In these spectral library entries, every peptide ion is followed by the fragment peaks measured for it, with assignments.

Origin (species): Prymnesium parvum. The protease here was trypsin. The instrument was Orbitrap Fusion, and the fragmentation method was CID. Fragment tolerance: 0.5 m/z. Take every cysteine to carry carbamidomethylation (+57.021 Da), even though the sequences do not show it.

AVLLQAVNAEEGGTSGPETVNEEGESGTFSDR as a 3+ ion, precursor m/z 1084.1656
397.23	214 = b_4
524.27	475 = y_4
596.28	292 = b_6
625.29	160 = y_5
682.33	421 = y_6
695.56	376 = b_7
696.49	282
769.41	1000 = y_7
770.43	407 = y_7 isotope
877.43	222 = y_16^2+
880.72	286 = b_9
881.62	188 = b_9 isotope
897.73	281
898.30	171 = y_8
899.63	152
905.96	321 = y_17^2+
906.41	674
944.38	211
949.41	256 = y_18^2+
953.40	183
953.99	376
955.52	461 = y_9
956.42	265 = y_9 isotope
958.44	190
999.96	184 = y_19^2+
1009.36	143 = b_10
1010.43	234
1028.84	336 = y_20^2+
1035.53	284
1056.98	153
1057.40	372 = y_21^2+
1065.78	146
1066.67	299
1067.84	145
1072.43	173
1121.92	193 = y_22^2+
1138.59	312 = b_11
1139.54	147 = b_11 isotope
1186.04	239
1186.40	297 = y_23^2+
1195.58	351 = b_12
1213.06	141
1213.51	404 = y_11
1222.20	187
1270.03	194
1278.48	325
1278.99	544 = y_25^2+
1327.57	500 = y_12
1328.10	151 = y_26^2+
1328.60	712
1336.69	168 = b_14-NH3
1353.82	338 = b_14
1354.81	279 = b_14 isotope
1364.14	262
1364.55	192 = b_28^2+
1423.62	170 = b_15-NH3
1427.72	219 = y_28^2+
1429.18	372
1440.72	274 = b_15
1484.53	165 = y_29^2+
1497.67	156 = b_16
1498.05	162
1499.01	140
1924.97	219
Posterior probability: 0.99

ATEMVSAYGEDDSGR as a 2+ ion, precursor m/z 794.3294
249.04	91
284.00	81 = b_3-H2O
371.26	105
433.16	99 = b_4
449.96	84 = y_8^2+
450.34	164
452.18	142
475.85	106
507.28	125
513.96	125
514.29	204 = b_5-H2O
532.10	216 = b_5 or y_5-NH3
549.28	268 = y_5
584.59	143
592.23	97
599.19	99
605.25	123
611.24	127
621.32	79
627.50	84
659.55	105
661.00	93
663.87	102
669.55	147
672.18	155
678.37	116 = y_6
685.79	89
690.40	149 = b_7
691.68	79
695.90	86
716.16	76
719.50	88
722.47	172
729.86	140
735.19	955 = y_7
740.00	185
744.83	245
745.74	96
746.24	234
756.73	156
762.61	104
764.05	84
766.81	145
767.14	259
767.52	190
773.40	111
775.64	122
776.30	832
776.80	216
777.36	365
782.67	101
784.80	249
785.25	347 = parent-H2O^2+
815.36	78
835.53	156
853.36	245 = b_8
853.77	211
898.41	714 = y_8
944.46	96
969.34	146 = y_9
984.41	99
1038.48	84
1056.41	1000 = y_10
1155.45	142 = y_11
Posterior probability: 0.99

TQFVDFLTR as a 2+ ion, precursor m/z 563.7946
175.09	28 = y_1
195.02	53
212.31	34
230.13	575 = b_2
231.05	35
264.10	48
276.18	67 = y_2
293.14	28
317.16	60
328.22	31
360.15	28 = b_3-NH3
369.34	45
377.18	206 = b_3
385.31	29
389.35	40 = y_3
389.95	35
430.21	49
455.13	52
456.29	70
457.36	77
476.25	90 = b_4
483.21	66
498.25	70
502.21	51
505.14	32
519.17	39
519.60	32
526.44	40
529.36	47
536.30	95 = y_4
537.39	41 = y_4 isotope
542.24	45
546.18	192
546.86	34
552.26	45
554.38	39
554.77	127 = parent-H2O^2+
555.15	157
555.45	172
557.88	40
591.57	30
592.25	41
630.34	134
651.40	229 = y_5
652.24	30 = y_5 isotope
670.36	28
671.31	82
675.83	30
698.39	36
721.33	28 = b_6-NH3
732.78	30
743.40	49
750.47	183 = y_6
751.32	59 = y_6 isotope
751.70	28
752.49	43
758.29	32
800.40	60
851.40	30 = b_7
882.44	45
897.53	1000 = y_7
898.47	664 = y_7 isotope
899.24	39
953.49	28
Posterior probability: 0.99

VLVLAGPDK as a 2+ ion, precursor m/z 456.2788
175.14	30
185.16	318 = a_2
185.91	27
186.26	25
213.13	527 = b_2
214.06	67
219.12	25
267.21	65
275.14	32
312.23	223 = b_3
313.25	38
347.45	45
350.31	26
359.21	31 = y_3
373.30	32
383.22	29
385.29	47
394.52	59
396.63	28
397.28	63
403.32	27
404.17	25
416.28	411 = y_4
417.21	85 = y_4 isotope
420.59	28
423.56	156
425.31	188 = b_4
426.34	40 = b_4 isotope
435.17	33
437.05	26
438.21	48
438.83	43
439.27	47
439.70	60
440.70	26
444.34	28
445.48	45
446.36	25
447.19	151
447.71	311 = parent-H2O^2+
448.32	32
450.35	62
450.65	72
450.98	56
468.36	28 = a_5
487.29	243 = y_5
488.29	56 = y_5 isotope
496.35	269 = b_5
497.28	104 = b_5 isotope
537.21	49
556.35	69
575.35	68
575.76	50
576.34	25
577.35	99
583.10	30
583.71	32
600.32	303 = y_6
601.33	161
618.79	92
628.38	30
699.44	1000 = y_7
700.39	463 = y_7 isotope
766.42	29
Posterior probability: 0.99